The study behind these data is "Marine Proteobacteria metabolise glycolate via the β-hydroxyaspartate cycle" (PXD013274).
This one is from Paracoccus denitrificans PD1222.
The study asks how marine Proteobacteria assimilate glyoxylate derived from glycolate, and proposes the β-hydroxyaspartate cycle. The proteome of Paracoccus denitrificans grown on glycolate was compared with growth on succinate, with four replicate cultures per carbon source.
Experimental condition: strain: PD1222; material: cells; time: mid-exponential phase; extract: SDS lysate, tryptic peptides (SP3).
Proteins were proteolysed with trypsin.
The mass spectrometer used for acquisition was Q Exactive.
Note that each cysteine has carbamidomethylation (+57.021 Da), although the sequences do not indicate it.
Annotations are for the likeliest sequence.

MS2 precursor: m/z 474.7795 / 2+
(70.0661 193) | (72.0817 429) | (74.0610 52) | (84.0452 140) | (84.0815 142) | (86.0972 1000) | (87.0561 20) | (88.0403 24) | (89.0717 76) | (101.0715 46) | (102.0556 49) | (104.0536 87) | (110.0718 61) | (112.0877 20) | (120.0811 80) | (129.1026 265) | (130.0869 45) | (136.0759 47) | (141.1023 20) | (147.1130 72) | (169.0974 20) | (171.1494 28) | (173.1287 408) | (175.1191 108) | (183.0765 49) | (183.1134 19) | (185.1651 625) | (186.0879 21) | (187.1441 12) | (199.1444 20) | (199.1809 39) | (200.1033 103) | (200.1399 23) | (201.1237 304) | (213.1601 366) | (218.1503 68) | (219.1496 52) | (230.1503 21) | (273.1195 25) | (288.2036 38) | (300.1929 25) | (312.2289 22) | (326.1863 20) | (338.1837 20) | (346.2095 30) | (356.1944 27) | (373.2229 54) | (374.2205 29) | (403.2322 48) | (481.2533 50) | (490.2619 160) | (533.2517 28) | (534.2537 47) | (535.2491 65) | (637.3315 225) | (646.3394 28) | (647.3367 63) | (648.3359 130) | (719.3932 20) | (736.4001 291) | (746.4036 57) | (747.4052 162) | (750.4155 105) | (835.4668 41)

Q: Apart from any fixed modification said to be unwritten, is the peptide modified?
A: No modifications to list.

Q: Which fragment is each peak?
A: 147.1130 [y1 +K], 218.1503 [y2 +A], 346.2095 [y4 +GA], 403.2322 [y5 +G], 490.2619 [y6 +S], 637.3315 [y7 +F], 736.4001 [y8 +V], 835.4668 [y9 +V], 213.1601 [b2 +IV], 312.2289 [b3 +V], 129.1026 [y1-H2O], 130.0869 [y1-NH3], 200.1399 [y2-H2O], 201.1237 [y2-NH3], 185.1651 [a2], 171.1494 [int. VV-CO], 186.0879 [int. GGA], 199.1444 [int. VV], 200.1033 [int. GAA], 273.1195 [int. SGGA], 72.0817 [imm V], 84.0815 [imm K-NH3], 86.0972 [imm L/I], 120.0811 [imm F]

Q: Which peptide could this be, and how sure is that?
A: IVVFSGGAAK
Estimated confidence: almost certain, 99%

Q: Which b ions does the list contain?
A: b2 and b3.

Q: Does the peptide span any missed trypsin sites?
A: No site was missed.